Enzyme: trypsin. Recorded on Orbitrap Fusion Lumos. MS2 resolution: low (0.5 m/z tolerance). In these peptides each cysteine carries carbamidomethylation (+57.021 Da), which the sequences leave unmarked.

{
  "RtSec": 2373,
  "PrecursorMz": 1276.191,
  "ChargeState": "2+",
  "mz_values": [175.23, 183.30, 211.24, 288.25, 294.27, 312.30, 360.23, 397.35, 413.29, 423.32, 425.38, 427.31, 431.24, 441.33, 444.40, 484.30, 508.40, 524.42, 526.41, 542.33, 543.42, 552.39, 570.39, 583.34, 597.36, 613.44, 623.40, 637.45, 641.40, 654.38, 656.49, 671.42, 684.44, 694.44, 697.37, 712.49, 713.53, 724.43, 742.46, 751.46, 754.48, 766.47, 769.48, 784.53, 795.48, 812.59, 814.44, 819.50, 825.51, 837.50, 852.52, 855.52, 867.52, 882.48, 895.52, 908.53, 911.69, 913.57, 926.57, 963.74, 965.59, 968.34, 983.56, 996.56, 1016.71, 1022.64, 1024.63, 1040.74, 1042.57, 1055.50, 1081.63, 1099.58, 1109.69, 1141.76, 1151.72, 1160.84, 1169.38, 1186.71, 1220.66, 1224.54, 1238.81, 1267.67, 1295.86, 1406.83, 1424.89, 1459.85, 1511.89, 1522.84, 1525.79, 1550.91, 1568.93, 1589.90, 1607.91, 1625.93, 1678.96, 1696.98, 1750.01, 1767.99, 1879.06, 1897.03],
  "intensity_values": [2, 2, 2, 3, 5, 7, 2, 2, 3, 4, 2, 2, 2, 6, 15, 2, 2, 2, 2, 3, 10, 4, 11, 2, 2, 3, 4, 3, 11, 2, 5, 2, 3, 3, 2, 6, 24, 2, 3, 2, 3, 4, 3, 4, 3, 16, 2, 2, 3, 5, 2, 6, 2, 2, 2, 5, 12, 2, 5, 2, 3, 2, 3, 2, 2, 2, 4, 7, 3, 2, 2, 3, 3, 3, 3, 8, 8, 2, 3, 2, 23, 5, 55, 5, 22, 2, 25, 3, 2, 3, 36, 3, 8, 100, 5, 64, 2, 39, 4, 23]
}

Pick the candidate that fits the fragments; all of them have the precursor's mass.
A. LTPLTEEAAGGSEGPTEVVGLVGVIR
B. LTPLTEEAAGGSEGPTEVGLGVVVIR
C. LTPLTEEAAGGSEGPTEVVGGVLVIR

Best fit: A
b and y ions that find a matching peak: 28 for A, 24 for B and 26 for C.

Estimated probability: 90%
What each peak is:
ion	m/z
y17	1625.93
y18	1696.98
y13	1295.86
y19	1767.99
y16	1568.93
y15	1511.89
y7	713.53
y12	1238.81
y20	1897.03
y14	1424.89
y8	812.59
y4	444.40
y9	911.69
y5	543.42
y24²⁺	1169.38
y17-H2O	1607.91
y10	1040.74
b3	312.30
b8	855.52
b9-H2O	908.53
y14-H2O	1406.83
b3-H2O	294.27
b8-H2O	837.50
y18-H2O	1678.96
y6	656.49
b9	926.57
y20-H2O	1879.06
b7-H2O	766.47
b7	784.53
b10	983.56
y8-NH3	795.48
a12	1099.58
b10-H2O	965.59
y2	288.25
y11	1141.76
b6-H2O	637.45
y16-H2O	1550.91
b12-H2O	1109.69
y19-H2O	1750.01
a4	397.35
y1	175.23
y4-NH3	427.31
b5-H2O	508.40
b4	425.38